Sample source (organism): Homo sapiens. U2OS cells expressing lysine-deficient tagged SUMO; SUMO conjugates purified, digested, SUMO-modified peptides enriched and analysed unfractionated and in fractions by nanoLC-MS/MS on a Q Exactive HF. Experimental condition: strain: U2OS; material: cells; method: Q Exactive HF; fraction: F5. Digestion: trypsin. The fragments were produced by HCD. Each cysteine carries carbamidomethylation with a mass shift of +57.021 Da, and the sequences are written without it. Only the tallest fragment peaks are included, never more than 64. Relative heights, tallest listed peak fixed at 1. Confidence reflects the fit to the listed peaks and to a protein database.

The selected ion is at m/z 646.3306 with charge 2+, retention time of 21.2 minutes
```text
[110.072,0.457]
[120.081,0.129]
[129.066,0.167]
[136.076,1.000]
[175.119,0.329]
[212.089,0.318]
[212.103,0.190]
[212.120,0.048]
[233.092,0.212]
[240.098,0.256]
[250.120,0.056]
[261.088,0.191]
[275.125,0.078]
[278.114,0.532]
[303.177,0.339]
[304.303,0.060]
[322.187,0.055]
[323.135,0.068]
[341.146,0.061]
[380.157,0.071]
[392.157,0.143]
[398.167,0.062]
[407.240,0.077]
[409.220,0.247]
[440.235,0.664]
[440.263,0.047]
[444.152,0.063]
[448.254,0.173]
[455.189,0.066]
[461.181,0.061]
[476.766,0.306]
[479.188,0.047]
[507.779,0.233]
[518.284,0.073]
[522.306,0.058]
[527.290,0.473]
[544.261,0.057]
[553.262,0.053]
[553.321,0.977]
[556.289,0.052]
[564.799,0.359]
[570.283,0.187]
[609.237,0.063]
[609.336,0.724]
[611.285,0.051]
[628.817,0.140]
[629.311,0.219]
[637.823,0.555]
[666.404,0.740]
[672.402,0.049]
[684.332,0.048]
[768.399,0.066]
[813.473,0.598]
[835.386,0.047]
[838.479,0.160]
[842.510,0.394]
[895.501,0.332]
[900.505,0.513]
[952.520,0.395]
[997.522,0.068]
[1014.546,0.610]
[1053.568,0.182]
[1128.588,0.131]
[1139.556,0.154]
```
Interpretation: YNNSFILHQR, very high, 99%
Modifications: none; Calculated monoisotopic mass: 1290.6469 Da; Taxon: Homo sapiens; Precursor neutral mass: 1290.647 Da
Fragment matches:
```text
[110.072,0.457] <immonium H>
[120.081,0.129] <immonium F>
[129.066,0.167] <?>
[136.076,1.000] <immonium Y>
[175.119,0.329] <y1>
[212.089,0.318] <?>
[212.103,0.190] <?>
[212.120,0.048] <?>
[233.092,0.212] <?>
[240.098,0.256] <?>
[250.120,0.056] <a2>
[261.088,0.191] <b2-NH3>
[275.125,0.078] <?>
[278.114,0.532] <b2>
[303.177,0.339] <y2>
[304.303,0.060] <?>
[322.187,0.055] <?>
[323.135,0.068] <?>
[341.146,0.061] <?>
[380.157,0.071] <?>
[392.157,0.143] <b3>
[398.167,0.062] <?>
[407.240,0.077] <y6 2+>
[409.220,0.247] <?>
[440.235,0.664] <y3>
[440.263,0.047] <?>
[444.152,0.063] <?>
[448.254,0.173] <?>
[455.189,0.066] <?>
[461.181,0.061] <b4-H2O>
[476.766,0.306] <?>
[479.188,0.047] <b4>
[507.779,0.233] <y8 2+>
[518.284,0.073] <?>
[522.306,0.058] <?>
[527.290,0.473] <?>
[544.261,0.057] <?>
[553.262,0.053] <?>
[553.321,0.977] <y4>
[556.289,0.052] <y9-NH3 2+>
[564.799,0.359] <y9 2+>
[570.283,0.187] <?>
[609.237,0.063] <?>
[609.336,0.724] <?>
[611.285,0.051] <?>
[628.817,0.140] <?>
[629.311,0.219] <?>
[637.823,0.555] <parent-NH3 2+>
[666.404,0.740] <y5>
[672.402,0.049] <?>
[684.332,0.048] <?>
[768.399,0.066] <?>
[813.473,0.598] <y6>
[835.386,0.047] <?>
[838.479,0.160] <?>
[842.510,0.394] <?>
[895.501,0.332] <?>
[900.505,0.513] <y7>
[952.520,0.395] <?>
[997.522,0.068] <y8-NH3>
[1014.546,0.610] <y8>
[1053.568,0.182] <?>
[1128.588,0.131] <y9>
[1139.556,0.154] <?>
```